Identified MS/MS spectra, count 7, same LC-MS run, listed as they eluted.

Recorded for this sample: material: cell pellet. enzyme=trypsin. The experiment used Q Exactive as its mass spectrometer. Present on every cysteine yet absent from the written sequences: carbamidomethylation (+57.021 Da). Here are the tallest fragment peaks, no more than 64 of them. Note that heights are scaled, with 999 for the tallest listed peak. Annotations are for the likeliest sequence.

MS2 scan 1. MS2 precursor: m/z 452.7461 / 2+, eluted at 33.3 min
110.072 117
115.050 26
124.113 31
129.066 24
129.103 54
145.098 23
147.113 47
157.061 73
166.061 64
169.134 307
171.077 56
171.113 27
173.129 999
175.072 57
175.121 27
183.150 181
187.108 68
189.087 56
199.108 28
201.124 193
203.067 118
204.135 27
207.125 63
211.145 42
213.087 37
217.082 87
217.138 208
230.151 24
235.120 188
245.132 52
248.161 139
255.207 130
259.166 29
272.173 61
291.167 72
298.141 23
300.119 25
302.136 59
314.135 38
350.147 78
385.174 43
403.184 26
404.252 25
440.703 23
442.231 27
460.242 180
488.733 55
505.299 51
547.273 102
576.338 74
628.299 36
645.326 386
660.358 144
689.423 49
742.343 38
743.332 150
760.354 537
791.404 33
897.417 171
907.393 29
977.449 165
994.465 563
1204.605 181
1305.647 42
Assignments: 147.113 = y(1) | 248.161 = y(2) | 460.242 = y(4) | 547.273 = y(5) | 660.358 = y(6) | 791.404 = y(7) | 245.132 = b(2) | 129.103 = y(1)-H2O | 230.151 = y(2)-H2O | 442.231 = y(4)-H2O | 217.138 = a(2)
Suggested sequence: LMISPDTK
Estimated confidence: 0.90
Order not fixed by the main ion series: P5-D6
Looks chimeric with: TDLATLSGK, charge 2, m/z 453.25; its peaks: 204.135 = y(2) | 217.082 = b(2) | 291.167 = y(3) | 404.252 = y(4) | 505.299 = y(5) | 576.338 = y(6) | 689.423 = y(7)

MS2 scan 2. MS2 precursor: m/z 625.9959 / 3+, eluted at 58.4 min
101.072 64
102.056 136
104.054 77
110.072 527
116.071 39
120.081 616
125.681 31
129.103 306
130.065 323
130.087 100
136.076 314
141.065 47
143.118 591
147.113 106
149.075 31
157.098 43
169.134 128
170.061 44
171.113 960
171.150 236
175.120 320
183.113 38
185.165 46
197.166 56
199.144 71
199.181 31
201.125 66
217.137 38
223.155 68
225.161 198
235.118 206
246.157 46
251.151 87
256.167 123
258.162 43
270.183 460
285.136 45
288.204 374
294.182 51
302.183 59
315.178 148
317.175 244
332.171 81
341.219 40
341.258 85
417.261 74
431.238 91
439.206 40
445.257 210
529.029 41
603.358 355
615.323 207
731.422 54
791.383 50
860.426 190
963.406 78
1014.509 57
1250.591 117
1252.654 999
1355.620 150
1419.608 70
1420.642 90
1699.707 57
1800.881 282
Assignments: 175.120 = y(1) | 288.204 = y(2) | 603.358 = y(5) | 302.183 = y(5)++ | 731.422 = y(6) | 1014.509 = b(9) | 225.161 = b(2)-NH3 | 285.136 = b(5)-NH3++ | 101.072 = imm(Q) | 102.056 = imm(E) | 104.054 = imm(M) | 120.081 = imm(F)
Suggested sequence: KIDDNESVLMQPFAIR
Estimated confidence: 0.90
From protein: Glycosyltransferase family 4 protein (FUT82_06625, A0A0B7GQV9) | Order not fixed by the main ion series: K1-L9, P12-A14

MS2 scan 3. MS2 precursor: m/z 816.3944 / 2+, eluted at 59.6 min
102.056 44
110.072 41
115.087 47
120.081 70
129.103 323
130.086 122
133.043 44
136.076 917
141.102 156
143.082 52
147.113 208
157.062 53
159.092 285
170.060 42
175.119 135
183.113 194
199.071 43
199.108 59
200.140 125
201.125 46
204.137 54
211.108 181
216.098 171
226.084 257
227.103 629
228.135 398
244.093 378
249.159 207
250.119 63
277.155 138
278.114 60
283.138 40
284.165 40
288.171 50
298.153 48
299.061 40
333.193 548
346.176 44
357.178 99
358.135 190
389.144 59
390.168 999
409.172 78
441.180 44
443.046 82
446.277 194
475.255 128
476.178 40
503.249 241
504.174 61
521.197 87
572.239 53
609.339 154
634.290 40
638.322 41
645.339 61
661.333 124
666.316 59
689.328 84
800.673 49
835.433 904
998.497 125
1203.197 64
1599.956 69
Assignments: 147.113 = y(1) | 333.193 = y(2) | 446.277 = y(3) | 609.339 = y(4) | 835.433 = y(6) | 998.497 = y(7) | 228.135 = b(2) | 357.178 = b(3) | 634.290 = b(5) | 129.103 = y(1)-H2O | 130.086 = y(1)-NH3 | 211.108 = b(2)-NH3 | 200.140 = a(2) | 199.108 = internal PE-CO | 216.098 = internal NE-CO | 226.084 = internal NE-H2O | 227.103 = internal PE | 244.093 = internal NE | 249.159 = internal YL-CO | 250.119 = internal NY-CO | 277.155 = internal YL | 278.114 = internal NY | 358.135 = internal NEN | 390.168 = internal YPE | 441.180 = internal NYY | 503.249 = internal PEYL | 521.197 = internal NENY | 689.328 = internal PEYLW | 102.056 = imm(E) | 136.076 = imm(Y) | 159.092 = imm(W)
Suggested sequence: INENYYPEYLWK
Estimated confidence: 0.99
From protein: Nucleotidyl transferase domain-containing protein (FUT82_15020, A0A0B7GYW3) | Order not fixed by the main ion series: I1-N2, N4-Y5, P7-E8

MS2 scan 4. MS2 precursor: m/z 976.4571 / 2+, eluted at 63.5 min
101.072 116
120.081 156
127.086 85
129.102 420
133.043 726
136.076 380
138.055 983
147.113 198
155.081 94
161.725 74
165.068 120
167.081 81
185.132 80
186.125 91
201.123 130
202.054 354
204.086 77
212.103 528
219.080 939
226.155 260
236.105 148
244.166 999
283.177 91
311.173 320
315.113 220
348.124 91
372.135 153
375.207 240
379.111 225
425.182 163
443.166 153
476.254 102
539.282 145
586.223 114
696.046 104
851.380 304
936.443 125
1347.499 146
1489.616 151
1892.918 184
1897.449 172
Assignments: 147.113 = y(1) | 244.166 = y(2) | 375.207 = y(3) | 476.254 = y(4) | 219.080 = b(2) | 379.111 = b(3) | 129.102 = y(1)-H2O | 226.155 = y(2)-H2O | 155.081 = b(2)-CH4SO | 315.113 = b(3)-CH4SO | 311.173 = internal PNV | 348.124 = internal TMD | 372.135 = internal CPN | 539.282 = internal PNVDL | 133.043 = imm(C(cam))
Suggested sequence: AM[Oxidation]CPNVDLVTMDITMPK
Estimated confidence: 0.90
From protein: Chemotaxis protein CheY (cheY, A0A0B7GSC5) | Order not fixed by the main ion series: A1-M2, P4-I13

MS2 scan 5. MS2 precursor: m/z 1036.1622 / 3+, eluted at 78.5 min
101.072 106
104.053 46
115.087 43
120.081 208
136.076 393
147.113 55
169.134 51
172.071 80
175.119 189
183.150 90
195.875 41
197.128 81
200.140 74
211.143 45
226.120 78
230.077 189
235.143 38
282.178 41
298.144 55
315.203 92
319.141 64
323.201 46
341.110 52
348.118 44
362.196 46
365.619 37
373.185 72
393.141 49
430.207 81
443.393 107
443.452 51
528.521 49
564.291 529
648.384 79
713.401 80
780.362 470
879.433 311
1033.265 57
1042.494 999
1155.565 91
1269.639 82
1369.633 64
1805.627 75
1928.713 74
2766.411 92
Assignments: 175.119 = y(1) | 564.291 = y(5) | 780.362 = y(7) | 879.433 = y(8) | 1042.494 = y(9) | 1155.565 = y(10) | 1269.639 = y(11) | 172.071 = b(2) | 341.110 = b(4)-NH3 | 226.120 = internal PQ | 230.077 = internal DN | 319.141 = internal FGN | 373.185 = internal PQF | 393.141 = internal DNY | 430.207 = internal GPQF | 101.072 = imm(Q) | 120.081 = imm(F) | 136.076 = imm(Y)
Suggested sequence: GNGEFIGPQFLAVDNYDNIYVTDFGNAR
Estimated confidence: 0.90
From protein: Tetratricopeptide repeat protein (FUT82_11740, A0A0B7H223) | Order not fixed by the main ion series: G1-N2, G3-D17, T22-D23, F24-A27

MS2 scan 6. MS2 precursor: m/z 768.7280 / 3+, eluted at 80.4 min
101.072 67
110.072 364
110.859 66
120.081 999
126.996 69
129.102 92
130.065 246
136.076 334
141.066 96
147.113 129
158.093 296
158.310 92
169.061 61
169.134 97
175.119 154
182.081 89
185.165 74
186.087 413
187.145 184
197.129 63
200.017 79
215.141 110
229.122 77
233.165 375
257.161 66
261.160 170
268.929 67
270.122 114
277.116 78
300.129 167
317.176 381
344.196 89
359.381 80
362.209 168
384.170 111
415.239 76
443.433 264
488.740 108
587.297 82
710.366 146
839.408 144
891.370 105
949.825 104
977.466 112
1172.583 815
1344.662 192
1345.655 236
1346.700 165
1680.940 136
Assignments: 175.119 = y(1) | 710.366 = y(6) | 839.408 = y(7) | 488.740 = y(8)++ | 1172.583 = y(10) | 1344.662 = y(12) | 186.087 = b(2) | 300.129 = b(3) | 257.161 = y(2)-NH3 | 169.061 = b(2)-NH3 | 158.093 = a(2) | 169.134 = internal PV-CO | 187.145 = internal TI-CO | 197.129 = internal PV | 215.141 = internal TI | 233.165 = internal IF-CO | 261.160 = internal IF | 277.116 = internal EF | 344.196 = internal TIF-H2O | 362.209 = internal TIF | 110.072 = imm(H) | 120.081 = imm(F) | 1345.655 = y(12) M+1
Suggested sequence: NANWTIFITAPVHEFMGTVR
Estimated confidence: 0.90
From protein: HAMP domain protein (TPHV1_70002, A0A0B7GWS7) | Order not fixed by the main ion series: N1-A2, W4-I8, T9-A10, P11-V12, F15-V19

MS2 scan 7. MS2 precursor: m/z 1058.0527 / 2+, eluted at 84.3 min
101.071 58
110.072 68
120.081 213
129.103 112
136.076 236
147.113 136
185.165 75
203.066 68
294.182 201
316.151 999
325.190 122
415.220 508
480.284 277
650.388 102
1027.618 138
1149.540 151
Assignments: 147.113 = y(1) | 294.182 = y(2) | 480.284 = y(4) | 650.388 = y(6) | 203.066 = b(2) | 316.151 = b(3) | 415.220 = b(4) | 129.103 = y(1)-H2O | 101.071 = imm(Q) | 120.081 = imm(F) | 136.076 = imm(Y)
Suggested sequence: SDIVIQTLSSYEEAVSVFK
Estimated confidence: 0.90
From protein: Cyclic nucleotide-binding domain protein (FUT82_04460, A0A0B7GSZ0) | Order not fixed by the main ion series: S1-D2, I5-E13, A14-V15, S16-V17